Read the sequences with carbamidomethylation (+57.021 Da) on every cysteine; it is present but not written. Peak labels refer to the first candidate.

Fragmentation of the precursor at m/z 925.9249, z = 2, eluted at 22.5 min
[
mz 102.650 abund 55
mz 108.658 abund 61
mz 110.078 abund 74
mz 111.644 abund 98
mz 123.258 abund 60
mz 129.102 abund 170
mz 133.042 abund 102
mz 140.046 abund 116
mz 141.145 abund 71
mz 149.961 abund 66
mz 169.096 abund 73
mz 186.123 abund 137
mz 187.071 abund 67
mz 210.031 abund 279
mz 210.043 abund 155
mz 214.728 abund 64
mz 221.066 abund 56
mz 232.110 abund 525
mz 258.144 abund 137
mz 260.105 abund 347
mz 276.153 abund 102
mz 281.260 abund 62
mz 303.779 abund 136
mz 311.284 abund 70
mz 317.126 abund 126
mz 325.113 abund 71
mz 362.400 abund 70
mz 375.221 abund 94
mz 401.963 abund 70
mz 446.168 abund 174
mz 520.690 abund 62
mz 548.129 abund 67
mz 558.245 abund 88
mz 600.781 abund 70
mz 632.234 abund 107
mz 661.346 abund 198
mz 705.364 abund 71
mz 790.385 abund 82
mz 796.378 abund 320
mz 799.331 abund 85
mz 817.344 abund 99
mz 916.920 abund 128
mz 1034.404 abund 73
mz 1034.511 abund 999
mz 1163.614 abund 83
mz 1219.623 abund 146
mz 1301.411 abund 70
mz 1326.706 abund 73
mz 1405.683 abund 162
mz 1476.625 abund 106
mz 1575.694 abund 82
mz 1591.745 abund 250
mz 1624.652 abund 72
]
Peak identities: 276.15 y2 +EK; 375.22 y3 +V; 661.35 y6 +GTQ; 790.39 y7 +E; 1034.51 y9 +PF; 1219.62 y11 +GK; 1405.68 y13 +GE; 1591.75 y15 +GE; 796.38 y15^2; 260.11 b2 +CV; 317.13 b3 +G; 446.17 b4 +E; 632.23 b6 +GE; 817.34 b8 +GK; 1476.63 b14; 1575.69 b15 +V; 129.10 y1-H2O; 258.14 y2-H2O; 799.33 b8-H2O; 133.04 a1; 232.11 a2; 916.92 p-H2O^2; 186.12 GK internal; 187.07 GE internal
Leading candidate: CVGEGEGKPFEGTQVEK (prob. 90%)

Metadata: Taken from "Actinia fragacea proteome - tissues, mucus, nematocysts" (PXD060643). The sample was sourced from Actinia fragacea. The proteins had been digested by trypsin. MS instrument: Q Exactive HF | fragmentation: HCD.